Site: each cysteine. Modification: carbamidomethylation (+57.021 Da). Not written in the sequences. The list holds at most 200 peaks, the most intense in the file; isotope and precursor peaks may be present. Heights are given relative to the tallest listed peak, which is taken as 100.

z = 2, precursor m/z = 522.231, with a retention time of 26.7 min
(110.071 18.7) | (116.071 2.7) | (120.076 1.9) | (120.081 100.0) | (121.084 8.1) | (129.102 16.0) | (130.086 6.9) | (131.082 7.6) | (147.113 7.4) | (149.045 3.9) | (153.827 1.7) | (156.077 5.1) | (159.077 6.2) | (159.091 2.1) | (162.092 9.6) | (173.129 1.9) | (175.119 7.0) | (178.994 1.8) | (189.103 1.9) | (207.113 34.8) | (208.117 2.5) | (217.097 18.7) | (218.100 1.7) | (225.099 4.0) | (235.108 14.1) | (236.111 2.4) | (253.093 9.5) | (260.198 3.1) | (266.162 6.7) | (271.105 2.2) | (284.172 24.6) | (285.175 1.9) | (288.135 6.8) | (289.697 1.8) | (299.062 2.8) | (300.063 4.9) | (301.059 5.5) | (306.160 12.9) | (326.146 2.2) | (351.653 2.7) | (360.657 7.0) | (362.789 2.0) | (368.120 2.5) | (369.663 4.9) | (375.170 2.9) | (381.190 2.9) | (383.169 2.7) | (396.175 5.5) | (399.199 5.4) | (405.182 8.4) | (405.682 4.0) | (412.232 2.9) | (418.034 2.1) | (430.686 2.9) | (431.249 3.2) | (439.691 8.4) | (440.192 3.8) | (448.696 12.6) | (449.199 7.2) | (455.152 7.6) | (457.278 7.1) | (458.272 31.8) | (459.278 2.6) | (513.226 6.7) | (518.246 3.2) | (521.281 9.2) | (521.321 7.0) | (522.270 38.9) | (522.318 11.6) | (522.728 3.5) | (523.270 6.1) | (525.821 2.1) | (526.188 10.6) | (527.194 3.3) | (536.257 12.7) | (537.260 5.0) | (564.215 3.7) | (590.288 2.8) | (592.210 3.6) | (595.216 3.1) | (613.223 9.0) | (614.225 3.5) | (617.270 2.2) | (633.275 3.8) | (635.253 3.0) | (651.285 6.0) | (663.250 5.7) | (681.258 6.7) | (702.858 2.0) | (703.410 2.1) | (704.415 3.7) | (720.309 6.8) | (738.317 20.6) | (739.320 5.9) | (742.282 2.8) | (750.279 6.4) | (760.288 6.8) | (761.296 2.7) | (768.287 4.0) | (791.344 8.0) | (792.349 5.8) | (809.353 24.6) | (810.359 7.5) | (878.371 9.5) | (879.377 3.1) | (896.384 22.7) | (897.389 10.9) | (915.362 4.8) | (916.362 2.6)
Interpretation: FSASDHDHK
Estimated confidence: very high
Modified residues: none
Elemental formula: C44H62N14O16
Bond coverage: 8 of 8
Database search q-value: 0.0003
From protein: UDP-N-acetylglucosamine 2-epimerase (non-hydrolyzing) (GQ588_14350, A0A857DL98)
Position in protein: 382-390
Stretches of unproven order: none
Fragment ions: y1 +K = 147.113, y2 +H = 284.172, y3 +D = 399.199, y4 +H = 536.257, y5 +D = 651.285, y5²⁺ = 326.146, y6 +S = 738.317, y6²⁺ = 369.663, y7 +A = 809.353, y7²⁺ = 405.182, y8 +S = 896.384, y8²⁺ = 448.696, b2 +FS = 235.108, b7 = 760.288, y1-H2O = 129.102, y1-NH3 = 130.086, y2-H2O = 266.162, y3-H2O = 381.190, y4-H2O = 518.246, y5-H2O = 633.275, y6-H2O = 720.309, y6-H2O²⁺ = 360.657, y7-H2O = 791.344, y7-H2O²⁺ = 396.175, y8-H2O = 878.371, y8-H2O²⁺ = 439.691, b2-H2O = 217.097, b3-H2O = 288.135, b4-H2O = 375.170, b7-H2O = 742.282, a2 = 207.113, p-H2O²⁺ = 513.226, internal-SA-CO = 131.082, internal-SA = 159.077, internal-DH-CO = 225.099, internal-DH = 253.093, internal-DHD = 368.120, internal-SDHD = 455.152, immonium H = 110.071, immonium F = 120.081, immonium F+i = 121.084, a2+i = 208.117, b2-H2O+i = 218.100, b2+i = 236.111, y2+i = 285.175, y7²⁺+i = 405.682, y8-H2O²⁺+i = 440.192, y8²⁺+i = 449.199, y4+i = 537.260, y6+i = 739.320, b7+i = 761.296, y7-H2O+i = 792.349, y7+i = 810.359, y8-H2O+i = 879.377, y8+i = 897.389

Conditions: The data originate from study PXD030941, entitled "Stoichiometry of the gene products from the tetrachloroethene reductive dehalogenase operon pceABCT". Taxon: Dehalobacter restrictus. The protease used was trypsin. The spectra come from Orbitrap Exploris 480, and fragmentation was by HCD.